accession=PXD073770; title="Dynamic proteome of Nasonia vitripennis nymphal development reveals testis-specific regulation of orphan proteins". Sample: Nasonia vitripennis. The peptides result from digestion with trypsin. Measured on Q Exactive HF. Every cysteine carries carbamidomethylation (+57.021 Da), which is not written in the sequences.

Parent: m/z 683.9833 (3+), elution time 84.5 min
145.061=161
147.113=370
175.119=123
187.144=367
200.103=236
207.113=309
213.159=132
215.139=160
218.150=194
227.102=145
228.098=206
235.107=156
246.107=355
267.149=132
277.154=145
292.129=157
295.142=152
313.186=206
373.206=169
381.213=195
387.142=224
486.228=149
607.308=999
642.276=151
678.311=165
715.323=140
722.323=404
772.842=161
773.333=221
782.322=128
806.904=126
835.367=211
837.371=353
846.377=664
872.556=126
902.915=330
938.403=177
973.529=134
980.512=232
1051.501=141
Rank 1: SGTIFDNILLTDDPEYAK plus a potassium ion in place of a proton (+37.956 Da), site not determined
Chance of being right: 90%
Measured neutral mass: 2048.928 Da
Peaks accounted for: 607.308 y5 | 846.377 y14(2+) | 722.323 y6 | 147.113 y1 | 187.144 int. TI-CO | 246.107 b3 | 837.371 y7 | 902.915 y15(2+) | 207.113 int. YA-CO | 228.098 b3-H2O | 381.213 y3 | 218.150 y2 | 938.403 y8 | 678.311 p-NH3(3+) | 145.061 b2 | 772.842 y13(2+) | 215.139 int. TI | 235.107 int. YA | 227.102 int. PE | 1051.501 y9